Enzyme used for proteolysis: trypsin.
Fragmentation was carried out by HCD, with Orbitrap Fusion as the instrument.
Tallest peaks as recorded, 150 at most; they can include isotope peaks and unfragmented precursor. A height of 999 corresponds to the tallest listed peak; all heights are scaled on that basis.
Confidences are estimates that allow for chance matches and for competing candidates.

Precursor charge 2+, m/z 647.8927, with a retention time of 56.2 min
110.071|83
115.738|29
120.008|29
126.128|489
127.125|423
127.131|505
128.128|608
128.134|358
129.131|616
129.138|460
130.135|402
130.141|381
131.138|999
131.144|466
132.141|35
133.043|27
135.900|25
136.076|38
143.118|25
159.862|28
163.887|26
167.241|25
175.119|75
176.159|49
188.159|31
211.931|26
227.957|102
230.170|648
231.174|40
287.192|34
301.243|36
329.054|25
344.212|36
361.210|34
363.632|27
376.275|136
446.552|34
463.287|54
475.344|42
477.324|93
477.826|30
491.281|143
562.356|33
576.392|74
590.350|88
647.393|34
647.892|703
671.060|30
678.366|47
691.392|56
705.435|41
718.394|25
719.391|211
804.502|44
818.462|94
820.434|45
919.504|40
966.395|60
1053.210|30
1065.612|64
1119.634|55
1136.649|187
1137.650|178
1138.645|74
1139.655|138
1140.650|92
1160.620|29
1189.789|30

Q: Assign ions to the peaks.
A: 131.138 = reporter; 647.892 = precursor^2+; 230.170 = intact tag; 129.131 = reporter; 128.128 = reporter; 127.131 = reporter; 126.128 = reporter; 131.144 = reporter; 129.138 = reporter; 127.125 = reporter; 130.135 = reporter; 130.141 = reporter; 128.134 = reporter; 719.391 = b5; 491.281 = b3; 376.275 = y1; 818.462 = b6; 477.324 = y2; 590.350 = b4; 576.392 = y3; 463.287 = a3; 804.502 = y5; 705.435 = y4; 231.174 = intact tag isotope; 919.504 = b7; 344.212 = b2; 132.141 = reporter isotope; 287.192 = b1; 562.356 = a4

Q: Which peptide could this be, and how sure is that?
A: (+229.16)-GGFVEVTK(+229.16), probability 99%